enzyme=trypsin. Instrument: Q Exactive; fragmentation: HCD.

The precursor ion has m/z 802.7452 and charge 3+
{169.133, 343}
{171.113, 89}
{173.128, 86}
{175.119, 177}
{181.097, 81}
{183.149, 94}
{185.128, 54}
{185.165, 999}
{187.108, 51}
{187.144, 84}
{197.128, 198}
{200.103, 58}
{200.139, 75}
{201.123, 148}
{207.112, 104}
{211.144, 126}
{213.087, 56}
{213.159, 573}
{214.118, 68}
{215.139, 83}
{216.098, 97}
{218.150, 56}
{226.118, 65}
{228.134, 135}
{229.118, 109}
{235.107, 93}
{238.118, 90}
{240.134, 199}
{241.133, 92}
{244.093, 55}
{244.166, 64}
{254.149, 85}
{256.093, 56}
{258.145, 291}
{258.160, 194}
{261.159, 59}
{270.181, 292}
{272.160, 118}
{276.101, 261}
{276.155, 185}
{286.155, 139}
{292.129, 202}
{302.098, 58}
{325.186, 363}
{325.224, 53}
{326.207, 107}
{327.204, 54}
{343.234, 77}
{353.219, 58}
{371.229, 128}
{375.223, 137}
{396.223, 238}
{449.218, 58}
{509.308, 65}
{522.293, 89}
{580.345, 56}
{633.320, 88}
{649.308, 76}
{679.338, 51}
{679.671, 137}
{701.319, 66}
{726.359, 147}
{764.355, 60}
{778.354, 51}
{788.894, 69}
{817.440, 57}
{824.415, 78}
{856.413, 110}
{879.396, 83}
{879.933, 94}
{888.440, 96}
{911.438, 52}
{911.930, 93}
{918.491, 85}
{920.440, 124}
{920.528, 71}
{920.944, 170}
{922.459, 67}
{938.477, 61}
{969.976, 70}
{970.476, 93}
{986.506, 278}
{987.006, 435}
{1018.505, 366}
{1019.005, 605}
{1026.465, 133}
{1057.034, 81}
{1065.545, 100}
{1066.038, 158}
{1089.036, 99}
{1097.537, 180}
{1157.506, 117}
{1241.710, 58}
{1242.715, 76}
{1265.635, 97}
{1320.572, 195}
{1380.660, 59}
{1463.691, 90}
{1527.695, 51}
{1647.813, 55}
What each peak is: 185.165 -> a2, 213.159 -> b2, 254.149 -> internal-LGT-H2O, 258.145 -> y2-H2O, 270.181 -> b3, 272.160 -> internal-LGT, 276.155 -> y2, 325.186 -> internal-PVQ, 343.234 -> a4, 353.219 -> b4-H2O, 371.229 -> b4, 375.223 -> y3, 396.223 -> internal-PVQA, 509.308 -> internal-PVQAI, 522.293 -> y4, 633.320 -> y10^2+, 764.355 -> y12^2+, 824.415 -> y14-CH4SO^2+, 856.413 -> y14^2+, 888.440 -> y15-CH4SO^2+, 911.438 -> y15-H2O^2+, 911.930 -> y15-NH3^2+, 920.440 -> y15^2+, 920.944 -> y15^2+ 13C, 969.976 -> y16^2+, 970.476 -> y16^2+ 13C, 986.506 -> y17-CH4SO^2+, 987.006 -> y17-CH4SO^2+ 13C, 1018.505 -> y17^2+, 1019.005 -> y17^2+ 13C, 1057.034 -> b19-H2O^2+, 1065.545 -> y19-CH4SO^2+, 1066.038 -> b19^2+, 1097.537 -> y19^2+, 1265.635 -> y10, 1380.660 -> y11, 1463.691 -> y12-CH4SO, 1527.695 -> y12, 1647.813 -> y14-CH4SO
Possible peptides:
1. VLGTPVQAIM(+15.99)DTEDRELFVEK (0.99)
Theoretical neutral mass: 2405.2148 Da
Mass error: -0.4 ppm
Share of listed intensity explained: 54%
Cleavages seen: 12 of 20
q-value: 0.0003
Neutral mass: 2405.214 Da
Order not fixed by the main ion series: V1-L2, A8-I9, T12-L17, E20-K21
Looks chimeric with: WVYMFTEGNATMR (2+, m/z 803.36): 175.119 -> y1, 286.155 -> b2, 449.218 -> b3, 649.308 -> y6, 778.354 -> y7, 879.396 -> y8, 1026.465 -> y9, 1157.506 -> y10, 1320.572 -> y11